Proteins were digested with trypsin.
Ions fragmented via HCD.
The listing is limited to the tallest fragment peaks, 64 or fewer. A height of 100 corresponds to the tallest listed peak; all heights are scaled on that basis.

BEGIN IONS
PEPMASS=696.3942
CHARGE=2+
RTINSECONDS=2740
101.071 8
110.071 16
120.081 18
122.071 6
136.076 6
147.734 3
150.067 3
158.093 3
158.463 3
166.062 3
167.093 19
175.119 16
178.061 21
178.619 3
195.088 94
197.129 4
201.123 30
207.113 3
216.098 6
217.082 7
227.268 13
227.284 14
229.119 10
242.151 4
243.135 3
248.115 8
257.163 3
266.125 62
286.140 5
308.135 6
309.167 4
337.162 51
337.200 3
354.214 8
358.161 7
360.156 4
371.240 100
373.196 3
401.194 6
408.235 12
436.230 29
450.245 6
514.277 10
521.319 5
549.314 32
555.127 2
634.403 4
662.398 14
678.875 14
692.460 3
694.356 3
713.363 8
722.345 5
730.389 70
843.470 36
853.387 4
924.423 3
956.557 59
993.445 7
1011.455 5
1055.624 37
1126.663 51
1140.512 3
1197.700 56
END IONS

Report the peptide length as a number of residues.
13 residues.

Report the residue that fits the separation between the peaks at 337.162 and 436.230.
The match is valine (V): gap 99.068, residue mass 99.068.

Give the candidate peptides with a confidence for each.
1. GHAAVLLPFDPVR 0.99

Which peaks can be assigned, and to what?
110.071 [imm. H] | 120.081 [imm. F] | 158.093 [y1-17] | 167.093 [a2] | 175.119 [y1] | 195.088 [b2] | 197.129 [internal-PV] | 242.151 [internal-AAV] | 248.115 [b3-18] | 257.163 [y2-17] | 266.125 [b3] | 309.167 [a4] | 337.162 [b4] | 354.214 [y3-17] | 360.156 [internal-PFD] | 371.240 [y3] | 408.235 [a5] | 436.230 [b5] | 521.319 [a6] | 549.314 [b6] | 634.403 [a7] | 662.398 [b7] | 713.363 [y6-17] | 730.389 [y6] | 843.470 [y7] | 956.557 [y8] | 1055.624 [y9] | 1126.663 [y10] | 1197.700 [y11]

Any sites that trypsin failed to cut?
None were missed.

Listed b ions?
b2, b3, b4, b5, b6 and b7.

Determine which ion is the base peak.
The ion at m/z 371.240 is y3, corresponding to the last 3 residues (PVR), charge 1+.

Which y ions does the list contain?
y1, y3, y6, y7, y8, y9, y10 and y11.